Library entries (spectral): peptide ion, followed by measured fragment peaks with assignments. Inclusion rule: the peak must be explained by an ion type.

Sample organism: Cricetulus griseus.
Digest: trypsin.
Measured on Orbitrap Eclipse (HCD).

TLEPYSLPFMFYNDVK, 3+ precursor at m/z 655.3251
[
187.144; 98.8 = a2
215.139; 62.0 = b2
246.182; 33.7 = y2
330.145; 33.8 = internal-PYS-H2O
348.156; 31.6 = internal-PYS
475.251; 23.4 = y4
580.777; 41.7 = y9++
638.315; 48.6 = y5
785.385; 100.0 = y6
804.413; 39.3 = b7
916.423; 96.0 = y7
1063.494; 39.2 = y8
1160.545; 95.0 = y9
]
Assignment confidence: firm, 99%